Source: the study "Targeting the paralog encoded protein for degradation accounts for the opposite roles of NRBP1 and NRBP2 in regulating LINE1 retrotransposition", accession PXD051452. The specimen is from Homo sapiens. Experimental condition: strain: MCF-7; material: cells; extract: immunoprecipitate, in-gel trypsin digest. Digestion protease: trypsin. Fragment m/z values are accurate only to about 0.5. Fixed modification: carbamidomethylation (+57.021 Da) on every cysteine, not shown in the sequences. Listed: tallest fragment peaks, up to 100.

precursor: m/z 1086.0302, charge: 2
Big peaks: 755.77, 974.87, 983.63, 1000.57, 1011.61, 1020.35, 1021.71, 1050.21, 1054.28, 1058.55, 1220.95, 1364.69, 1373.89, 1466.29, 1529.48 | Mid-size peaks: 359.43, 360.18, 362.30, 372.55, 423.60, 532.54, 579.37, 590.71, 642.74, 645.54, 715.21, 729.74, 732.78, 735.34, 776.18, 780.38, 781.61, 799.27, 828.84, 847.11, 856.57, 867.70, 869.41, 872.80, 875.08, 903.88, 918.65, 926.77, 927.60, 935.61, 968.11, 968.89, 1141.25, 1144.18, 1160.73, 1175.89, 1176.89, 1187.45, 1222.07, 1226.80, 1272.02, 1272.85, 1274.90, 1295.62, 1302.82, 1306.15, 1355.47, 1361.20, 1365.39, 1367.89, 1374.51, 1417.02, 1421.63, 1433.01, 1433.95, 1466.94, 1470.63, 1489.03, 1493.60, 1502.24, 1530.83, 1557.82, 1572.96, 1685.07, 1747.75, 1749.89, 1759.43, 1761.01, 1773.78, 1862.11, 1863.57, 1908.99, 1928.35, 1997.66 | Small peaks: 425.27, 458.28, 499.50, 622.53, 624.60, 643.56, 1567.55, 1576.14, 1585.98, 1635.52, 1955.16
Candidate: DGHLLM[Oxidation]DGGYINNLPADIAR - 0.99
Precursor mass error: -0.9 ppm; Bond coverage: 9 of 19; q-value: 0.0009; Protein: Patatin-like phospholipase domain-containing protein 6 (PNPLA6, Q8IY17)
Fragment assignments: y3 = 359.43; y6-18 = 624.60; y6 = 642.74; y6+i = 643.56; y7 = 755.77; b7-18 = 780.38; y8 = 869.41; y16(2+) = 875.08; y9 = 983.63; a11 = 1160.73; b12 = 1302.82; y13 = 1373.89; y14 = 1489.03; y17 = 1862.11; b18-17 = 1908.99